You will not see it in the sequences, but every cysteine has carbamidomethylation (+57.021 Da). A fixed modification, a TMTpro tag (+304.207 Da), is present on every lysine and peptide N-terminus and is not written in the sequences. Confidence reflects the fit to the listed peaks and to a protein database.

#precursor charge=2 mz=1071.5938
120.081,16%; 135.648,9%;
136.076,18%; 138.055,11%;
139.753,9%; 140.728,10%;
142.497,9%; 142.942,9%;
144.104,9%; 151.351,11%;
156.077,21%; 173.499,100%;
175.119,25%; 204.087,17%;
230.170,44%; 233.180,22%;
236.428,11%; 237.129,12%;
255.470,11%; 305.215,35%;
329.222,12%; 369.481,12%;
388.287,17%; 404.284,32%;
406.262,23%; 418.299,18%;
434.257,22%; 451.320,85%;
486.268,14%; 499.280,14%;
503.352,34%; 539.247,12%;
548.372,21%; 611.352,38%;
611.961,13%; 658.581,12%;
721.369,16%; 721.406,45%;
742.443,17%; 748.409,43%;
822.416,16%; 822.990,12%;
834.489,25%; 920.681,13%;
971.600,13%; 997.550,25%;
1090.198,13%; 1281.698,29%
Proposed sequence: TSLDLYANVIHCK
Confidence in the match: 99%
Elemental formula: C83[13C]14H158N20[15N]4O27S
Mass error: -3.2 ppm
Explained intensity: 35%
Source protein: Isocitrate dehydrogenase [NAD] subunit gamma 1, mitochondrial (Idh3g, P41565)
Organism: Rattus norvegicus
Residues the ladder does not order: S2-D4, A7-V9
Matched peaks: {"immonium Y": 136.076, "whole tag": 305.215, "b1": 406.262, "y1": 451.320, "y2": 611.352, "b4": 721.406, "y3": 748.409, "b5": 834.489, "b6": 997.550, "b9": 1281.698}

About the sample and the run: Species: Rattus norvegicus. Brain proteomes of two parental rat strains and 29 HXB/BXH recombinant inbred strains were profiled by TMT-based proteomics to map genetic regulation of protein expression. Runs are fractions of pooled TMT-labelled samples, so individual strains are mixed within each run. Conditions of this sample: material: whole brain. Proteins were digested with trypsin. Fragmentation by HCD; spectra measured on Orbitrap Fusion.